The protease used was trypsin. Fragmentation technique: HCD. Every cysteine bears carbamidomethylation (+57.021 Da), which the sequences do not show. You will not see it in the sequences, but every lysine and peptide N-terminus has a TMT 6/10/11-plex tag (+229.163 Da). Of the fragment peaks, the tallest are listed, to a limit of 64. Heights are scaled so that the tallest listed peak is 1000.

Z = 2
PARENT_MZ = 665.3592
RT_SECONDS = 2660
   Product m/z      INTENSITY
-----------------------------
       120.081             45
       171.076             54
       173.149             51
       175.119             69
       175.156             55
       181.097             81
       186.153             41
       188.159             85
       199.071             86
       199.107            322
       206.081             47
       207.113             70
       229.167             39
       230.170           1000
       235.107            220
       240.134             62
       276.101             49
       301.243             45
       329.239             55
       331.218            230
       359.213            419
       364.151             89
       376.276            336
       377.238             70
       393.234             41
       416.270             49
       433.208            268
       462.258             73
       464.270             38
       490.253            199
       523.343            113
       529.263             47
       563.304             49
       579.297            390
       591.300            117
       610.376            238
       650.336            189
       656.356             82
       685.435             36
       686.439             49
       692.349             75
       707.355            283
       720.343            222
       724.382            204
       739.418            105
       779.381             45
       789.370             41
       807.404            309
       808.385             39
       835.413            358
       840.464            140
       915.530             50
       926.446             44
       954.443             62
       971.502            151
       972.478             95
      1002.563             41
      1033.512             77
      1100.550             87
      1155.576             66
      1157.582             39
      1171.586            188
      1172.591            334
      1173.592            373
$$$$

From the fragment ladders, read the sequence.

A precursor at m/z 665.3592 with charge 2+ means a neutral mass of 1328.704 Da.

From the C-terminus, the y series, with water plus one proton (19.018) as its origin:
y1 376.276: +357.258 = K(+229.16)
y2 523.343: +147.067 = F
y3 610.376: +87.033 = S
y4 739.418: +129.042 = E
y5 840.464: +101.046 = T
y6 971.502: +131.038 = M
Last y ion to whole peptide (MH+): 358.21 = E with the terminal +229.16

Stepping through the b ions from the N-terminus, beginning from a proton (1.007):
b1 359.213: +358.206 = E with the terminal +229.16
b2 490.253: +131.040 = M
b3 591.300: +101.047 = T
b4 720.343: +129.043 = E
b6 954.443: +234.100 = a gap that fits A + Y, or F + S, or H + P (order open)
The whole peptide (MH+ - H2O) lies 357.26 above the last b ion, matching K(+229.16)

The peptide assignment is EMTESFK, for which the calculated mass is 1328.705 Da.

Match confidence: 99%
Assigned peaks: Imm-F = 120.081 | cleaved tag = 230.170 | a(1) = 331.218 | b(1) = 359.213 | internal ESF = 364.151 | y(1) = 376.276 | a(2) = 462.258 | b(2) = 490.253 | y(2) = 523.343 | a(3) = 563.304 | b(3) = 591.300 | y(3) = 610.376 | parent-H2O++ = 656.356 | a(4) = 692.349 | b(4) = 720.343 | y(4) = 739.418 | b(5)-H2O = 789.370 | y(5) = 840.464 | a(6) = 926.446 | b(6) = 954.443 | y(6) = 971.502